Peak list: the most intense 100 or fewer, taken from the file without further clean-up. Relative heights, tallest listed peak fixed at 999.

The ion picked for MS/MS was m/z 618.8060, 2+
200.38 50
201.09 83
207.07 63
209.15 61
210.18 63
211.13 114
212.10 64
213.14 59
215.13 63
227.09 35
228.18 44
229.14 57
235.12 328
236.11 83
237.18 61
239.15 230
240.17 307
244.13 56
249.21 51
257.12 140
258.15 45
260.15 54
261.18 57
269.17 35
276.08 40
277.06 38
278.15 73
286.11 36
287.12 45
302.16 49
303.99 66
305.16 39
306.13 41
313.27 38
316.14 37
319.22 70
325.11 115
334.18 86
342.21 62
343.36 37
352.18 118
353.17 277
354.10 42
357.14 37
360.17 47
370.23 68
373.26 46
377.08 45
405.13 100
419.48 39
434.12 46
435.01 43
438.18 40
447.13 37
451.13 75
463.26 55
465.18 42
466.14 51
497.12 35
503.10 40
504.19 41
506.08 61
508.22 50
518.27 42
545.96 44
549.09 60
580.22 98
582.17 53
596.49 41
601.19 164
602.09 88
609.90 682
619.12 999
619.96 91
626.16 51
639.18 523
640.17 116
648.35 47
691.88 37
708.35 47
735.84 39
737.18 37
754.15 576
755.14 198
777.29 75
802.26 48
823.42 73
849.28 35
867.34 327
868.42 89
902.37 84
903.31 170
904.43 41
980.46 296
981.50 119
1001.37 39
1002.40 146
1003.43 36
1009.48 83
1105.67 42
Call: QQLIDGMFER
Reliability: confident
Other contenders: none in contention
PTMs: none | Formula: C53H85N15O17S | Matched intensity: 46% | Bond coverage: 7 of 9 | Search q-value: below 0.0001 | Observed mass: 1235.597 Da
Fragment assignments: {"303.99": "y2", "451.13": "y3", "582.17": "y4", "639.18": "y5", "754.15": "y6", "867.34": "y7", "980.46": "y8", "257.12": "b2", "370.23": "b3", "286.11": "y2-H2O", "287.12": "y2-NH3", "737.18": "y6-NH3", "849.28": "y7-H2O", "239.15": "b2-H2O", "240.17": "b2-NH3", "352.18": "b3-H2O", "353.17": "b3-NH3", "465.18": "b4-H2O", "466.14": "b4-NH3", "580.22": "b5-H2O", "229.14": "a2", "342.21": "a3", "609.90": "prec-H2O^2", "354.10": "b3-NH3+i", "640.17": "y5+i", "755.14": "y6+i", "868.42": "y7+i", "981.50": "y8+i"}

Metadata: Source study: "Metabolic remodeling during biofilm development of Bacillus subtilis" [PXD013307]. Biological source: Bacillus subtilis subsp. subtilis NCIB 3610 = ATCC 6051 = DSM 10. Conditions of this sample: strain: NCIB 3610; material: pellicle biofilm cells; time: 28 h. Proteolytic enzyme: trypsin. Dissociation method: HCD. The fragment scans are low resolution (about ±0.5 m/z).